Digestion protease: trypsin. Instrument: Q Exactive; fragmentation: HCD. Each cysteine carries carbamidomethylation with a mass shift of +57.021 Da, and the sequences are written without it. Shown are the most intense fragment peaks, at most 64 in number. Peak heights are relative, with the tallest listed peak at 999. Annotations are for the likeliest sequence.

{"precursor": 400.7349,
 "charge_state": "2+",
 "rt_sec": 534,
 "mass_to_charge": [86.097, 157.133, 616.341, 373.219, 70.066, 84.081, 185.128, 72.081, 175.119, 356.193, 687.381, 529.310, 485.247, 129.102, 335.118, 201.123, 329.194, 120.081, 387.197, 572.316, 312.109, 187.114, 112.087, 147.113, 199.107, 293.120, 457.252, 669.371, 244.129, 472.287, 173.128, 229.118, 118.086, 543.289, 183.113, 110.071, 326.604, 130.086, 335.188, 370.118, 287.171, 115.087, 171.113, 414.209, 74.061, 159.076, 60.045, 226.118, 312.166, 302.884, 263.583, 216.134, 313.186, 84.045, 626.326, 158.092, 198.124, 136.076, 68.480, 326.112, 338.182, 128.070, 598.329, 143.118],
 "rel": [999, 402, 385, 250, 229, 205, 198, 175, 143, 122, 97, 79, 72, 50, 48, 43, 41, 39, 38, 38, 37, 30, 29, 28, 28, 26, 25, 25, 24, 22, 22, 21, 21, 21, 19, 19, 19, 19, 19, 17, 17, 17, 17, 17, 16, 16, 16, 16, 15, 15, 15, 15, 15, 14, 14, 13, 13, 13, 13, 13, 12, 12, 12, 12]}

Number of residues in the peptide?
Number of residues: 8.

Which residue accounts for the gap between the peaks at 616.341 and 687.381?
The separation is 71.040, consistent with alanine (A) at residue mass 71.037.

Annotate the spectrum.
175.119 (y(1)), 373.219 (y(3)), 472.287 (y(4)), 529.310 (y(5)), 616.341 (y(6)), 687.381 (y(7)), 185.128 (b(2)), 158.092 (y(1)-17), 356.193 (y(3)-17), 598.329 (y(6)-18), 669.371 (y(7)-18), 335.188 (y(7)-18^2+), 157.133 (a(2)), 159.076 (AS internal), 171.113 (PT-28 internal), 199.107 (PT internal), 226.118 (SGV-18 internal), 244.129 (SGV internal), 60.045 (S immonium), 70.066 (P immonium), 72.081 (V immonium), 74.061 (T immonium), 86.097 (L/I immonium), 112.087 (R-17 immonium)

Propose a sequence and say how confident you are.
* LASGVPTR 0.99

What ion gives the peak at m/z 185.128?
For m/z 185.128, the assignment is b(2): the first 2 residues (LA), charge 1+.

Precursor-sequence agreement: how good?
The mass error is +0.1 ppm, as the calculated m/z is 400.7349.

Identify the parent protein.
LOC100046793 protein (LOC100046793, A0A5E3), residues 77 to 84; the same sequence is also encoded elsewhere (other genes: 3).

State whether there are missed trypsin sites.
None were missed.